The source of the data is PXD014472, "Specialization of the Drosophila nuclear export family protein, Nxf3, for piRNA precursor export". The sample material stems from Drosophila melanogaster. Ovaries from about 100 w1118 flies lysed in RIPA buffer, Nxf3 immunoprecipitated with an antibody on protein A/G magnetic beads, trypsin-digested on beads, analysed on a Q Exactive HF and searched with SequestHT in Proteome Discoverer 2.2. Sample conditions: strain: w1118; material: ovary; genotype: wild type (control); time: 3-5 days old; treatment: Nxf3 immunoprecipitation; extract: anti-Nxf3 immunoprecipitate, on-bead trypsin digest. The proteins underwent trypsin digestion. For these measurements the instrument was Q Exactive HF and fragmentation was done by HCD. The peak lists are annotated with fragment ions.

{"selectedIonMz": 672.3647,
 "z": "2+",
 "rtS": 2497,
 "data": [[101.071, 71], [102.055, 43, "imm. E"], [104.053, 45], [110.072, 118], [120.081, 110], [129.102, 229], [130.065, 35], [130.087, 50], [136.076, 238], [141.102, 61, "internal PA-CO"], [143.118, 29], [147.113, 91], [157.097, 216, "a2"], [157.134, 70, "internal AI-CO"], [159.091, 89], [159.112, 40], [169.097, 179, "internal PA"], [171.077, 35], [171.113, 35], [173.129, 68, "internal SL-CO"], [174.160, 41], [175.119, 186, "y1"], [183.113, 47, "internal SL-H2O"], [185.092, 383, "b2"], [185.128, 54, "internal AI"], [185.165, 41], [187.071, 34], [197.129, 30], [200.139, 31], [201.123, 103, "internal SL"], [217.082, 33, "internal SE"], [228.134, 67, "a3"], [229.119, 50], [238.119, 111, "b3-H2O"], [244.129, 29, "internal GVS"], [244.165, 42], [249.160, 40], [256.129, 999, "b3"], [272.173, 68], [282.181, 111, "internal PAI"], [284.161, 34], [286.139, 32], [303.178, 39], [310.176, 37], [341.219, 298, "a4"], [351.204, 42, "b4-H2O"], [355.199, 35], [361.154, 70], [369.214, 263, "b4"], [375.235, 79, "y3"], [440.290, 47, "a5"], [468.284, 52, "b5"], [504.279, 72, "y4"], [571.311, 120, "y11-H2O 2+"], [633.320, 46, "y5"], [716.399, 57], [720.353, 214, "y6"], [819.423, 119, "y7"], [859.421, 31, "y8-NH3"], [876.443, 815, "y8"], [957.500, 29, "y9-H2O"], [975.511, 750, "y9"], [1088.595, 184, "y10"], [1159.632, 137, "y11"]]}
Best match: SPAIVGVSEESLR
Chance of being right: 99%
Other candidates: -
Modifications: none
Molecular formula: C57H98N16O21
Calculated mass: 1342.7092 Da
Matched intensity: 76%
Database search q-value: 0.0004
Neutral mass: 1342.715 Da